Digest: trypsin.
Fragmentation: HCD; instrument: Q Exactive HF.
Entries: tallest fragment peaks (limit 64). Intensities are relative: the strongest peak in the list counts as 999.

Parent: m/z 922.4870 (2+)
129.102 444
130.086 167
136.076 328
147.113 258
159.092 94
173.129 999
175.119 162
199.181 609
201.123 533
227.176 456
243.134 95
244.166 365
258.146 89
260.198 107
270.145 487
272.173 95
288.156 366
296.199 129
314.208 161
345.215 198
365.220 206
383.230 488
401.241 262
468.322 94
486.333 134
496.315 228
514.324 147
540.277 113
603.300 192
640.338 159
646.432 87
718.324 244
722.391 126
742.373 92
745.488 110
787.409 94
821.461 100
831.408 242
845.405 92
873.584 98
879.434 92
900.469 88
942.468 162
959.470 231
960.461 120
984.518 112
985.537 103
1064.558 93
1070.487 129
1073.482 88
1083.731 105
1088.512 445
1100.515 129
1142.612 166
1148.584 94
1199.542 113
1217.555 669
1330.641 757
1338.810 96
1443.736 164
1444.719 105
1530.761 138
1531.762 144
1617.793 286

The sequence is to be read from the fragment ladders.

The 2+ precursor at m/z 922.4870 corresponds to a neutral mass of 1842.959 Da.

y series (read from the C-terminus; start 19.018, water plus a proton):
y1 147.113: +128.095 = K
y2 244.166: +97.053 = P
y3 345.215: +101.049 = T
y5 603.300: +258.085 = tentatively E + E
y6 718.324: +115.024 = D
y7 831.408: +113.084 = L/I
y8 959.470: +128.062 = Q
y9 1088.512: +129.042 = E
y10 1217.555: +129.043 = E
y11 1330.641: +113.086 = L/I
y12 1443.736: +113.095 = L/I
y13 1530.761: +87.025 = S
y14 1617.793: +87.032 = S
Delta mass, final y ion to intact peptide (MH+): 226.17 = tentatively L/I + L/I

The b ions, taken from the N-terminus, build up from a proton (1.007):
b2 227.176: +226.169 = tentatively L/I + L/I
b3 314.208: +87.032 = S
b4 401.241: +87.033 = S
b5 514.324: +113.083 = L/I

Putting the steps together: (226.169 Da)SSLLEEQLD(258.085 Da)TPK. This is not a full sequence. L is written for L/I.

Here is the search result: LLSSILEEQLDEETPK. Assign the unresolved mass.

The gap of 226.169 is LL, calculated 226.168.
The gap of 258.085 is EE, calculated 258.085.
The peptide's calculated mass is 1842.946 Da.

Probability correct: 99%
Fragment annotation:
147.113  y1
244.166  y2
345.215  y3
603.300  y5
718.324  y6
831.408  y7
959.470  y8
1088.512  y9
1217.555  y10
1330.641  y11
1443.736  y12
1530.761  y13
1617.793  y14
227.176  b2
314.208  b3
401.241  b4
514.324  b5
129.102  y1-H2O
130.086  y1-NH3
1199.542  y10-H2O
296.199  b3-H2O
383.230  b4-H2O
496.315  b5-H2O
199.181  a2
486.333  a5
173.129  int. LS-CO
201.123  int. LS
243.134  int. LE
270.145  int. LSS-H2O
288.156  int. LSS
1531.762  y13 M+1